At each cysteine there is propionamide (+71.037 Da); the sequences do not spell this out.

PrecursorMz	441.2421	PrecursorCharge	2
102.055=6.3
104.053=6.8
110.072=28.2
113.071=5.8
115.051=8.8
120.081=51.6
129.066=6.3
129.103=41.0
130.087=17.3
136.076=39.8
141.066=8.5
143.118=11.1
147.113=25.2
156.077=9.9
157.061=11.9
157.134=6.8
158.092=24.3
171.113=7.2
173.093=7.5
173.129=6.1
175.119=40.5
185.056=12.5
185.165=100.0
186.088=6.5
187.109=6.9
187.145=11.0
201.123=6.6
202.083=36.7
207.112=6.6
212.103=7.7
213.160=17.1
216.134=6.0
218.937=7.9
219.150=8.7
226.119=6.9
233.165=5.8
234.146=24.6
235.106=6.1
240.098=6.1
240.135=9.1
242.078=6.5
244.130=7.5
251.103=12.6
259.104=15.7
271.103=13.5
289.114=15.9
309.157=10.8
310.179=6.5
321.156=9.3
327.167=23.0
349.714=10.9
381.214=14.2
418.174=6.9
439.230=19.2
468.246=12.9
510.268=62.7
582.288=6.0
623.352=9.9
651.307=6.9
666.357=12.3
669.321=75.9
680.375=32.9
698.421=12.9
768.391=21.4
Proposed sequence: LVSNSFSK
P(correct): 0.99
Other possibilities: n/a
Elemental formula: C39H64N10O13; Calculated monoisotopic mass: 880.4654 Da; Precursor mass error: +4.8 ppm; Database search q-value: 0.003; Order taken from the database: none
Peak assignments:
Imm-F: 120.081
y1-H2O: 129.103
y1-NH3: 130.087
y1: 147.113
a2: 185.165
b2: 213.160
y2-H2O: 216.134
y2: 234.146
int SNS-H2O: 271.103
int SNS: 289.114
y3: 381.214
y4: 468.246
y5: 582.288
y6-H2O: 651.307
y6: 669.321
y7: 768.391

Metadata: Proteolytic enzyme: trypsin. The measurements were made on Q Exactive.